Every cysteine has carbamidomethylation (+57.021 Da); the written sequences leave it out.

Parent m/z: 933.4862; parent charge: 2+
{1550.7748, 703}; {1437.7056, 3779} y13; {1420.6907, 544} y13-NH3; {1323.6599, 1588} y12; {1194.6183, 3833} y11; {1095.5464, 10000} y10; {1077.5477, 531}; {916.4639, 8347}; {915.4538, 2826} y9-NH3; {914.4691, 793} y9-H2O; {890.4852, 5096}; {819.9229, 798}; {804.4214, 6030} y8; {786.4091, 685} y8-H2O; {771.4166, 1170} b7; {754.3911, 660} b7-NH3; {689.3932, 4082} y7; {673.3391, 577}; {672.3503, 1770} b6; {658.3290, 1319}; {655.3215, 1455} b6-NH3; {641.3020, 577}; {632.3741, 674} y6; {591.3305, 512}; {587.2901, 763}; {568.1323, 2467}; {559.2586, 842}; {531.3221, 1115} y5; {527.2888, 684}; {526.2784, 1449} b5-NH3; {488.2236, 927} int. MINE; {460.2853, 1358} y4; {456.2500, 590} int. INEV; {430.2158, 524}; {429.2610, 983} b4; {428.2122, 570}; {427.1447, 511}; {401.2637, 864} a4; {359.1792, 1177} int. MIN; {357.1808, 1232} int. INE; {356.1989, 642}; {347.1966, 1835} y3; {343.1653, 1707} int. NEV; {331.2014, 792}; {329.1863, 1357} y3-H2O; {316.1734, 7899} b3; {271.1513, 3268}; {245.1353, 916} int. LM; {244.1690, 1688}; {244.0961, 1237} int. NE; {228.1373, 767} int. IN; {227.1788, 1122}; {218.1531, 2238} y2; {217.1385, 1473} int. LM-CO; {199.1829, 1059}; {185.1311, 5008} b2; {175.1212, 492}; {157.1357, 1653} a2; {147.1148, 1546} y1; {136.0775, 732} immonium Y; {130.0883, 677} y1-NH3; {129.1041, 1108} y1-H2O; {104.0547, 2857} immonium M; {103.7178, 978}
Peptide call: ALMINEVYQN(deam)GTALEAK (0.99)
Modified residues: deamidation on N10
Molecular formula: C81H132N20O28S
Bonds covered: 14 of 16
Order not fixed by the main ion series: A1-L2, Y8-Q9

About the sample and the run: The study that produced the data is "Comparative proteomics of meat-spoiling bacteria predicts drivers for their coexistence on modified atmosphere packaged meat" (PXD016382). Conditions of this sample: material: bacterial cells; medium: meat simulation medium; time: exponential growth phase. Proteins were cut into peptides with trypsin. The measurements used Q Exactive HF-X as the mass spectrometer and HCD for fragmentation.